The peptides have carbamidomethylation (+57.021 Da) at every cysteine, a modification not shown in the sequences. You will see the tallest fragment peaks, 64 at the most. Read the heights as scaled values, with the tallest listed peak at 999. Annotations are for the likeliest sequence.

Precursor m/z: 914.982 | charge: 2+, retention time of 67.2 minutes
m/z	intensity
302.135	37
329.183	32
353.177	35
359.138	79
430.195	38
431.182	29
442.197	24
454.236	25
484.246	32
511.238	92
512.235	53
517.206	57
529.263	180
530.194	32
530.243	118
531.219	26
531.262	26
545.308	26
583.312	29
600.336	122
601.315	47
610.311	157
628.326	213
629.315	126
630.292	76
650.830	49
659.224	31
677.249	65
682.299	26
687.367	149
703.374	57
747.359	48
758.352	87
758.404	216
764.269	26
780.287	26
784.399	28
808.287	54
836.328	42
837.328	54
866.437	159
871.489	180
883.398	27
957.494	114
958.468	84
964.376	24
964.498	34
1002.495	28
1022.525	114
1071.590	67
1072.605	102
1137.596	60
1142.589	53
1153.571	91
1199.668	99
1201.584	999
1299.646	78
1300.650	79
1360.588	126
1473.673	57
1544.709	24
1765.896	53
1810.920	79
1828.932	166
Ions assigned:
| m/z | ion |
|---|---|
| 600.336 | y5 |
| 687.367 | y6 +S |
| 758.404 | y7 +A |
| 871.489 | y8 +L |
| 1199.668 | y11 +QSI |
| 517.206 | b4 |
| 630.292 | b5 +L |
| 758.352 | b6 +Q |
| 958.468 | b8 +SI |
| 1142.589 | b10 +LA |
| 583.312 | y5-NH3 |
| 329.183 | internal LQS |
| 442.197 | internal SPEQ |
Ranking: {"VCEQLQSILASPEQVK": "90%"}
Modified residues: only the fixed ones | Formula: C78H133N21O27S | Monoisotopic mass: 1827.9400 Da | Matched intensity: 22% | Bonds covered: 7 of 15 | Measured neutral mass: 1827.949 Da
Likely also present: AETQVVPM[Oxidation]PLSDIDAAR, charge 2, m/z 914.96; its peaks: b3 302.135, b4 430.195, b5 529.263, y5 545.308, y7 747.359, y9 957.494, y11 1201.584, y12 1300.650

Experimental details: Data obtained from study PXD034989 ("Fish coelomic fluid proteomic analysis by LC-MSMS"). Digestion enzyme: trypsin. Mass spectrometer used: timsTOF Pro.